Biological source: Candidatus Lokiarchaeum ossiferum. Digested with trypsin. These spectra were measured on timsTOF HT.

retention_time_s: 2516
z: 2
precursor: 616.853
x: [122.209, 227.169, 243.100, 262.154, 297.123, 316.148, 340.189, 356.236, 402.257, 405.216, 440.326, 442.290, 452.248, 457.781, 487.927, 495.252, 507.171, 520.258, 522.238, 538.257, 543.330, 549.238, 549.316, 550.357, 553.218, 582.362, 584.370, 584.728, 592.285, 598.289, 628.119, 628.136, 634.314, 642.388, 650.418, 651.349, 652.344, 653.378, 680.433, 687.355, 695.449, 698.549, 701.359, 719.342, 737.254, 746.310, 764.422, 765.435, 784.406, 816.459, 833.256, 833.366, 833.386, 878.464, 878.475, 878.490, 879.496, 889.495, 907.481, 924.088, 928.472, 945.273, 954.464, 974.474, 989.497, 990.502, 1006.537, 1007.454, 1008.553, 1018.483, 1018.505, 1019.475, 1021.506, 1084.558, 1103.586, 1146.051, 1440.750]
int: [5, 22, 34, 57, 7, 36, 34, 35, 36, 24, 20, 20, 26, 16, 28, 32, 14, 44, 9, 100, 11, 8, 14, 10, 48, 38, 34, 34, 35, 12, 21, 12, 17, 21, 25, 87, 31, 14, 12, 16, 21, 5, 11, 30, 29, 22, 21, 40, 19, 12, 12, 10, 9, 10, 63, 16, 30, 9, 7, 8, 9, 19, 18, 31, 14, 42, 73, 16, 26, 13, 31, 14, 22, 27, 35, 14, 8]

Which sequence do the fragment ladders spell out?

From precursor m/z 616.853 and charge 2+, the neutral mass comes to 1231.691 Da.

The y ladder begins at 19.018 (water plus a proton) and is read from the C-terminus:
y? 538.257: +519.239 = residues not identified by this step
y? 651.349: +113.092 = L/I
y? 764.422: +113.073 = L/I
y? 878.475: +114.053 = N
y? 1006.537: +128.062 = Q
From the last y ion up to MH+: 226.16 = a gap consistent with L/I + L/I

Stepping through the b ions from the N-terminus, beginning from a proton (1.007):
b? 582.362: +581.355 = residues not identified by this step
b? 695.449: +113.087 = L/I
Gap between the last b ion and the whole peptide (MH+, less water): 519.24 = residues not identified by this step

Reading, N- to C-terminus: [226.16]QNLL[519.239] (unresolved stretches are given as masses). L = Leu or Ile.

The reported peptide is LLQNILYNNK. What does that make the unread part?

226.16: LL, 226.168 by calculation
519.239: YNNK, 519.244 by calculation
Total: 1231.692 Da calculated, 1231.691 Da from the precursor.

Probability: 0.99
Fragment assignments: [(452.248, "b4-NH3"), (495.252, "y8-NH3^2+"), (538.257, "y4"), (582.362, "b5"), (634.314, "y5-NH3"), (651.349, "y5"), (695.449, "b6"), (764.422, "y6"), (878.475, "y7"), (989.497, "y8-NH3"), (1006.537, "y8")]